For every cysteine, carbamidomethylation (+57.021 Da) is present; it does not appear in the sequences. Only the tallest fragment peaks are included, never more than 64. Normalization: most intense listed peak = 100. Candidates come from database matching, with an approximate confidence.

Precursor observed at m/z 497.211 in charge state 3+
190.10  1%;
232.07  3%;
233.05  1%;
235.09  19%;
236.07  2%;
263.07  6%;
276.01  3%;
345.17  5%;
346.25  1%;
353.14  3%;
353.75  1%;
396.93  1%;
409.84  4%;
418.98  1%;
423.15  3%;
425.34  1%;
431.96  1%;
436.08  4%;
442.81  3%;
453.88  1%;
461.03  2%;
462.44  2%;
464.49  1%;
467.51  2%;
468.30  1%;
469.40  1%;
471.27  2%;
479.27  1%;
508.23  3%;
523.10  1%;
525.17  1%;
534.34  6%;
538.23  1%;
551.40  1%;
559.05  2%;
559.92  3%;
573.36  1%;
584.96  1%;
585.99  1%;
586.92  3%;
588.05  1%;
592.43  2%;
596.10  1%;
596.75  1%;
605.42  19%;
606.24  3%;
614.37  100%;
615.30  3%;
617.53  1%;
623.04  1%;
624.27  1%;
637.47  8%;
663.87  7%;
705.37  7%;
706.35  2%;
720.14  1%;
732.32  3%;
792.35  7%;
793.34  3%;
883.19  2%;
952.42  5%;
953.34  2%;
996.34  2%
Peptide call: YVCDCSGT[Dehydrated]GYLGR
Reliability: more likely than not
Not ruled out: YVCDCS[Dehydrated]GTGYLGR (less likely)
Measured neutral mass: 1488.611 Da
Peaks accounted for (first sequence):
y2 232.07
a2 235.09
b2 263.07
y3 345.17
y7(2+) 353.14
b3 423.15
y4 508.23
y10(2+) 534.34
y11-H2O(2+) 605.42
y11(2+) 614.37
y12(2+) 663.87
y7 705.37
y7 13C 706.35
y8 792.35
y8 13C 793.34
y9 952.42
y9 13C 953.34

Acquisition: Species in the dataset: Mus musculus and Rattus norvegicus. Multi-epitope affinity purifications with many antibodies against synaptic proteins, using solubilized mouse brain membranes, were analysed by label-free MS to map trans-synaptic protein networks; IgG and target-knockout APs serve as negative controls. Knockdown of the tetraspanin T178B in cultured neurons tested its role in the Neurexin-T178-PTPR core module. Sample conditions: material: brain membrane fraction; treatment: affinity purification with anti-NRX1A; method: Orbitrap Elite, CID top10. The digestion used trypsin. Fragmentation type: CID. Fragment masses are of low resolution, good to about 0.5 m/z.